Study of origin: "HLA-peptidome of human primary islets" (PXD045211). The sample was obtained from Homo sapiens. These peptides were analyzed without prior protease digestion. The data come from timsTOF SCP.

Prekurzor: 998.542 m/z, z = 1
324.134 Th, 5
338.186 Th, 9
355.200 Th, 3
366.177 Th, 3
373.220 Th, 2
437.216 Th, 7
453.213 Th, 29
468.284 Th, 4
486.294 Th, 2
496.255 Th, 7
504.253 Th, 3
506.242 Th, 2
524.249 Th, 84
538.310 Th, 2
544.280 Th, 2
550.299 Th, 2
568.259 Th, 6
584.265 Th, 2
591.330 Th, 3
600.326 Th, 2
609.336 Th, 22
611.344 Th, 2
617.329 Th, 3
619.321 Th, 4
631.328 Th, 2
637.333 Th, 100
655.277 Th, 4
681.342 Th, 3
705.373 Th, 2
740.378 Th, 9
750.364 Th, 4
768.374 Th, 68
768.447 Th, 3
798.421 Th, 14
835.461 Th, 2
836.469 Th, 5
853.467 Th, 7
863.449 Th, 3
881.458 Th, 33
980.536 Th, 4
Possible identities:
#1 SLHDAIMIV	99%
Chemical formula: C44H75N11O13S | Calculated monoisotopic mass: 997.5267 Da | Matched intensity: 88% | Bonds covered: 7 of 8 | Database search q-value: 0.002 | Protein: T-complex protein 1 subunit eta (CCT7, Q99832) | Protein positions: 388-396 | Species: Homo sapiens | Order taken from the database: S1-L2
Annotation:
798.421 y7
338.186 b3
453.213 b4
524.249 b5
637.333 b6
768.374 b7
881.458 b8
506.242 b5-H2O
619.321 b6-H2O
750.364 b7-H2O
863.449 b8-H2O
496.255 a5
609.336 a6
740.378 a7
853.467 a8
980.536 precursor-H2O
324.134 internal HDA
366.177 internal LHD
437.216 internal LHDA